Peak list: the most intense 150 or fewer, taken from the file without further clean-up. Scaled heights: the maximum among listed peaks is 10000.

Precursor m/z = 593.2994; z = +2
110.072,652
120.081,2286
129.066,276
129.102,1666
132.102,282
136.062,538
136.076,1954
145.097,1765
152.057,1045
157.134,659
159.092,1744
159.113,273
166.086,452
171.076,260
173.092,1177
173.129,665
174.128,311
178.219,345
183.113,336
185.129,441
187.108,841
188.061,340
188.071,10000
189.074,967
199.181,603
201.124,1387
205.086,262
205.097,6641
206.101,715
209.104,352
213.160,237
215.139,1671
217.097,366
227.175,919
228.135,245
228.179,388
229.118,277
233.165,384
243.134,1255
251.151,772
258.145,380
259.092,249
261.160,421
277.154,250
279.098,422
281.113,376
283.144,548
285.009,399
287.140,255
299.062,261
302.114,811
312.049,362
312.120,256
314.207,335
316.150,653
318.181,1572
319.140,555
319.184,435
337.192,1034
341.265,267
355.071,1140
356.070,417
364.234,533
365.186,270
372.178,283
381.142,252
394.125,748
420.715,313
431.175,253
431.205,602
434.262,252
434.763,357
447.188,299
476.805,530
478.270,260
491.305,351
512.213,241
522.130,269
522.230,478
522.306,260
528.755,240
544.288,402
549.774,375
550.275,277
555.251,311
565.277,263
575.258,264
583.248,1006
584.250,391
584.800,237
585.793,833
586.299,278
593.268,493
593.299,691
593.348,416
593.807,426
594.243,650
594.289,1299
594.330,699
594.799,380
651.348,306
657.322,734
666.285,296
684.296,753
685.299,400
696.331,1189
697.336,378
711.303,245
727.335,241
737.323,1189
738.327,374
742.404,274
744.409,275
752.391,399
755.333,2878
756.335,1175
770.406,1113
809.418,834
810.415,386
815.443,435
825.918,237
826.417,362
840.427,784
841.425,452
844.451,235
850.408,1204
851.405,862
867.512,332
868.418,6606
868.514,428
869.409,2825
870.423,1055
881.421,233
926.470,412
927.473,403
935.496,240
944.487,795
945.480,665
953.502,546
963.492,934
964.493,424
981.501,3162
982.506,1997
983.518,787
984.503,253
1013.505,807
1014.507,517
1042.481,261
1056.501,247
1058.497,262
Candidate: TASADHTALLW
Reliability: 99%
Also possible: none close
PTMs: none | Formula: C53H80N14O17 | Calculated mass: 1184.5826 Da | Error: +1.4 ppm | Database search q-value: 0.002 | Species: Homo sapiens | Order taken from the database: T1-A2, A4-H6
Assignments:
| m/z | ion |
|---|---|
| 110.072 | immonium H |
| 145.097 | a2 |
| 159.092 | immonium W |
| 173.092 | b2 |
| 205.097 | y1 |
| 206.101 | y1 iso1 |
| 318.181 | y2 |
| 319.184 | y2 iso1 |
| 555.251 | a6 |
| 583.248 | b6 |
| 584.250 | b6 iso1 |
| 593.299 | precursor(2+) |
| 666.285 | b7-18 |
| 684.296 | b7 |
| 685.299 | b7 iso1 |
| 727.335 | a8 |
| 737.323 | b8-18 |
| 738.327 | b8-18 iso1 |
| 755.333 | b8 |
| 756.335 | b8 iso1 |
| 840.427 | a9 |
| 841.425 | a9 iso1 |
| 850.408 | b9-18 |
| 851.405 | b9-18 iso1 |
| 868.418 | b9 |
| 926.470 | y8 |
| 927.473 | y8 iso1 |
| 953.502 | a10 |
| 963.492 | b10-18 |
| 964.493 | b10-18 iso1 |
| 981.501 | b10 |
| 982.506 | b10 iso1 |
| 1013.505 | y9 |
| 1014.507 | y9 iso1 |

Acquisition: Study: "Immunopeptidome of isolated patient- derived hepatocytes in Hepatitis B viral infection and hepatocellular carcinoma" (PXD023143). The sample analysed here came from Homo sapiens. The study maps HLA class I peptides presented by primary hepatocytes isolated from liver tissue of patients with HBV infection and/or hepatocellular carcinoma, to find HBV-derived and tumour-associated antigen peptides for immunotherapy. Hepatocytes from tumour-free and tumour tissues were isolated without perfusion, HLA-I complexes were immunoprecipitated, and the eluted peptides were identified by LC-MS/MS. Recorded for this sample: extract: HLA-I bound peptides (immunoprecipitation). The samples were not digested with a protease. Mass spectrometer: Orbitrap Fusion Lumos. Fragmentation method: HCD.